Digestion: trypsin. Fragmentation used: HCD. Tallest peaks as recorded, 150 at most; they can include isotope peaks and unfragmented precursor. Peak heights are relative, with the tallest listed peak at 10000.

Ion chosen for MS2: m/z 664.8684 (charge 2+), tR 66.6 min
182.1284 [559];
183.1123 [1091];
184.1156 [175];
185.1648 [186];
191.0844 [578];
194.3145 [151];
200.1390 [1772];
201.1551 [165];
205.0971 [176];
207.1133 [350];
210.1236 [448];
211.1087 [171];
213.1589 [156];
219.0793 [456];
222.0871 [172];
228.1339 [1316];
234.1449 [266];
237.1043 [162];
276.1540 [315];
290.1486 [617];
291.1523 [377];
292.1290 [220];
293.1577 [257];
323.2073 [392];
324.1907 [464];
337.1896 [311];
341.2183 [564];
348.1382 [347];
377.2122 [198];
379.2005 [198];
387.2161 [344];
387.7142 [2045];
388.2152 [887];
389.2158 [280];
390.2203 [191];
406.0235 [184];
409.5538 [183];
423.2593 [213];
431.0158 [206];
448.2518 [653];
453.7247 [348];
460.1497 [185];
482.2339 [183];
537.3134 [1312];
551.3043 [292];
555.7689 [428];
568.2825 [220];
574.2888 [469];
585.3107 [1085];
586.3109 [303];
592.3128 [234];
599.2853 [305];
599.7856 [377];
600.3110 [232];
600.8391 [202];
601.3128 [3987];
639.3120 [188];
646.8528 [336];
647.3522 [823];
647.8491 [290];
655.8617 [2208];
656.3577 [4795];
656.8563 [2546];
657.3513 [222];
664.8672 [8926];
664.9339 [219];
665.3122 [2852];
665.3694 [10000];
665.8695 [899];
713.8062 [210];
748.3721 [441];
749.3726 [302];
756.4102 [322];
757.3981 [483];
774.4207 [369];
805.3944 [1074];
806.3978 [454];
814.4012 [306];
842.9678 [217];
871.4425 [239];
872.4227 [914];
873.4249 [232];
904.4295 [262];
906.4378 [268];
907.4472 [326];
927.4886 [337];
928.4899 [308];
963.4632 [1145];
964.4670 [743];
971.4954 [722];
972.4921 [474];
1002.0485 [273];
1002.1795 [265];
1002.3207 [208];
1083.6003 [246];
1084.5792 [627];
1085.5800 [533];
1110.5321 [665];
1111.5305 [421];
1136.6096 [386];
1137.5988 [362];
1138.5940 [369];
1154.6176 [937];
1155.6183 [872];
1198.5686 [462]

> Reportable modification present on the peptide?
No.

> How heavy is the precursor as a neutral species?
Result 1327.722 Da; calc: (m/z − 1.00728) × 2.

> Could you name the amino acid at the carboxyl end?
R (arginine).

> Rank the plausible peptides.
#1 QVLVDTAGRVDR (very strong, 99%)

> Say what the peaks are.
185.1648 int. VL-CO, 200.1390 a2, 210.1236 b2-H2O, 211.1087 b2-NH3, 213.1589 int. VL, 228.1339 b2, 290.1486 y2, 323.2073 b3-H2O, 324.1907 b3-NH3, 337.1896 y6(2+), 341.2183 b3, 379.2005 y7-NH3(2+), 387.7142 y7(2+), 388.2152 y7(2+)+i, 423.2593 b4-NH3, 551.3043 y10(2+), 585.3107 y5-NH3, 586.3109 y5-NH3+i, 600.8391 y11(2+), 655.8617 p-H2O(2+), 656.3577 b6, 664.8672 p(2+), 665.3694 p(2+)+i, 665.8695 p(2+)+2i, 756.4102 y7-H2O, 757.3981 y7-NH3, 774.4207 y7, 871.4425 y8-H2O, 872.4227 y8-NH3, 873.4249 y8-NH3+i, 971.4954 y9-NH3, 972.4921 y9-NH3+i, 1084.5792 y10-NH3, 1085.5800 y10-NH3+i, 1136.6096 b11-H2O, 1137.5988 b11-NH3, 1138.5940 b11-NH3+i, 1154.6176 b11, 1155.6183 b11+i

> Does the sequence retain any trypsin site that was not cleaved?
1, located after R9.